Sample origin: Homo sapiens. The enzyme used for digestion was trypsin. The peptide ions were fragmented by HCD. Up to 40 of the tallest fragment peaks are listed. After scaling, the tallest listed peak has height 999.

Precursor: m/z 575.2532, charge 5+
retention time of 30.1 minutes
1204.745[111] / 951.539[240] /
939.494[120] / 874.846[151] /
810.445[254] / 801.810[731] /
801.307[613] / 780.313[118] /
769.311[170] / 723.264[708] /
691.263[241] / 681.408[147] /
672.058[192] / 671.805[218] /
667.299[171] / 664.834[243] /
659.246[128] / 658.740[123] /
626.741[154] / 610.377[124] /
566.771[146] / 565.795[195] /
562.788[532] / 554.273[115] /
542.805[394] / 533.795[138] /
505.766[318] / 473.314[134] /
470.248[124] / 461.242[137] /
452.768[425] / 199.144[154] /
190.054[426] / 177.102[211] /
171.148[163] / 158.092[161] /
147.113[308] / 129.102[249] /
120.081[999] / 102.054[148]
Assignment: [Acetyl]-M[Oxidation]EEYHRHC[Carbamidomethyl]DEVGFNAEEAHNIVK
Assignment confidence: 99%
Not ruled out: none found
Elemental formula: C121H178N36O42S2 | Mass error: -1.6 ppm | Matched intensity: 65% | From protein: Dynein light chain Tctex-type 3 (DYNLT3, P51808) | Organism: Homo sapiens
Ions assigned: y1 (147.113); y4 (473.314); y5 (610.377); y6 (681.408); y7 (810.445); y8 (939.494); y8²⁺ (470.248); y9²⁺ (505.766); y10²⁺ (562.788); y12²⁺ (664.834); b1 (190.054); b9²⁺ (658.740); b10²⁺ (723.264); b12²⁺ (801.307); b13²⁺ (874.846); y1-H2O (129.102); y8-H2O²⁺ (461.242); y10-NH3²⁺ (554.273); immonium E (102.054); immonium F (120.081); b9²⁺ isotope (659.246); b12²⁺ isotope (801.810)